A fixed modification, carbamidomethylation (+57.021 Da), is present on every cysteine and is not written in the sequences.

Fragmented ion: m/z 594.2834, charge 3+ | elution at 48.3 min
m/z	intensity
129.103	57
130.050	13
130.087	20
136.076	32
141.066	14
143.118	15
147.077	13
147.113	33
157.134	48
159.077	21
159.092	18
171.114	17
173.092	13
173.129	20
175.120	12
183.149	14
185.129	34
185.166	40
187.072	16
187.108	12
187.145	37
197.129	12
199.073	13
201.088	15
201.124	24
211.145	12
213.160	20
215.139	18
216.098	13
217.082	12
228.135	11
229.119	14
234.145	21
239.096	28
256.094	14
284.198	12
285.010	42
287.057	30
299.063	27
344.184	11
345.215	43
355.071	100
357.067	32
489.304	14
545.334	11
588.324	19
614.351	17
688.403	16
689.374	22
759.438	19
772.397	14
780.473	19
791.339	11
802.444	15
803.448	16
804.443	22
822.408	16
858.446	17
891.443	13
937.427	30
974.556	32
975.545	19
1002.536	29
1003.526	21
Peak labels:
- 129.103: y1-H2O+
- 130.087: y1-NH3+
- 147.113: y1+
- 159.077: a2+
- 159.092: immonium W
- 187.072: b2+
- 234.145: y2+
- 822.408: y7+
- 937.427: y8+
Best candidate: GEDTGLATVDSSEWVSK
Certainty: 90%
Lower-ranked matches: n/a
Calculated monoisotopic mass: 1779.8163 Da | Precursor error: +6.8 ppm | Share of listed intensity explained: 16% | Backbone bonds with an ion: 5 of 16 | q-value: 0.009 | Measured neutral mass: 1779.828 Da | Residues whose order the peaks leave open: G1-E2, D3-V9, S11-V15

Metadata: The protease here was trypsin. Instrument: Q Exactive; fragmentation: HCD.